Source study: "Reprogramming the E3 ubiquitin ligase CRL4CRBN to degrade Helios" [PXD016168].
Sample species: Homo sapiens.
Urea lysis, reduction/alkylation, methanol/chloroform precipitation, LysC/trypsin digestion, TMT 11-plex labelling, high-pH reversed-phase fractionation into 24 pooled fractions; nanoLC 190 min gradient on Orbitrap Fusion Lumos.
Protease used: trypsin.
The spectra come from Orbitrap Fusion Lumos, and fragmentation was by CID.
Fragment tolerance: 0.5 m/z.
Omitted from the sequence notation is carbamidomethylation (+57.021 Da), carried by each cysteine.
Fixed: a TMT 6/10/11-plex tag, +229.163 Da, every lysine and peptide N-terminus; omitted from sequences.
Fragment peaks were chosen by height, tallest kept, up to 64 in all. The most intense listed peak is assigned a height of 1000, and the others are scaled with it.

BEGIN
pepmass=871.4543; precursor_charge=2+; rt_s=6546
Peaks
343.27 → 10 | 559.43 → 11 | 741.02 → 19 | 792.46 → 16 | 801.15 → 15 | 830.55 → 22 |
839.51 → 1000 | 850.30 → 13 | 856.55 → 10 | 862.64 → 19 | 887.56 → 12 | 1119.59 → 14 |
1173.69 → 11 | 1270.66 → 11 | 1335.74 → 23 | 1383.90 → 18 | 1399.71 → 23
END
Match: ISEM[Oxidation]GSYQELLAR (prob. 0.90)
Molecular formula: C72[13C]4H125N18[15N]O25S; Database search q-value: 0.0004
Fragment matches:
b1	343.27
b3	559.43
b9	1270.66
y12	1399.71